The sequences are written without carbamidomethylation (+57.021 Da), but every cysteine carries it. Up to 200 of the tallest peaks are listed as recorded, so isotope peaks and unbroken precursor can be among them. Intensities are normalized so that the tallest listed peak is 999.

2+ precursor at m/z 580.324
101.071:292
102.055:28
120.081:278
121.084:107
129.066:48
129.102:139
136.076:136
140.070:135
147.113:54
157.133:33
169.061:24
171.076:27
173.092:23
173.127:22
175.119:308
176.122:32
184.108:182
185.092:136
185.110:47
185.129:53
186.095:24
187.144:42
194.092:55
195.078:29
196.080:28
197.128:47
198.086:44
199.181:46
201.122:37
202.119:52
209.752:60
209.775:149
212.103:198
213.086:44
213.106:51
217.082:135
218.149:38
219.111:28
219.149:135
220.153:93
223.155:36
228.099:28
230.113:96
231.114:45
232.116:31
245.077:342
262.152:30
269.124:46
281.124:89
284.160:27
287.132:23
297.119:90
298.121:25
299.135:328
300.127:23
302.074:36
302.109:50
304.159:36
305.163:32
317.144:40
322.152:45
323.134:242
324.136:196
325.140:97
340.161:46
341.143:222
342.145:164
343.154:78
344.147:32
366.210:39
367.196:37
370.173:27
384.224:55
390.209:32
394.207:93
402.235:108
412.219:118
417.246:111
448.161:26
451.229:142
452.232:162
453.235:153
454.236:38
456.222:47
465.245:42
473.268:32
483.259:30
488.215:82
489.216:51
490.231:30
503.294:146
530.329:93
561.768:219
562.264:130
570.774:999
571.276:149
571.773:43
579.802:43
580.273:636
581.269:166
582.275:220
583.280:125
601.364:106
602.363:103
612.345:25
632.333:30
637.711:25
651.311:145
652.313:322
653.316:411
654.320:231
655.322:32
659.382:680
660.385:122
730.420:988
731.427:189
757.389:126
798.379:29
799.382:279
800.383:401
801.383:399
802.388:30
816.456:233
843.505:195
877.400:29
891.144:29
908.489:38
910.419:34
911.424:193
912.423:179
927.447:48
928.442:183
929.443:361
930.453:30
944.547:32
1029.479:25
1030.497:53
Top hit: AGSTIAGVIQSR, probability 99%
Modified residues: none; Formula: C48H86N16O17; Calculated mass: 1158.6357 Da; Intensity explained: 22%; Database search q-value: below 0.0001; From protein: Transcriptional regulator (BSQ50_11720, A0A3Q8D1D6); Residues whose order the peaks leave open: A1-G2, G7-V8
Peak annotations: [(101.07, "a2"), (129.07, "b2"), (175.12, "y1"), (176.12, "y1 iso1"), (198.09, "b3-H2O"), (262.15, "y2"), (299.14, "b4-H2O"), (317.14, "b4"), (390.21, "y3"), (412.22, "b5-H2O"), (483.26, "b6-H2O"), (503.29, "y4"), (659.38, "y6"), (660.39, "y6 iso1"), (730.42, "y7"), (731.43, "y7 iso1"), (843.51, "y8"), (944.55, "y9")]

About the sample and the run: Recorded for this sample: organism: Liquorilactobacillus hordei; strain: TMW 1.1822; material: whole culture cells; treatment: none (single culture); time: 10 hour; medium: water kefir medium. Cleaved with trypsin. Instrument used: Q Exactive HF. Fragmentation used: HCD.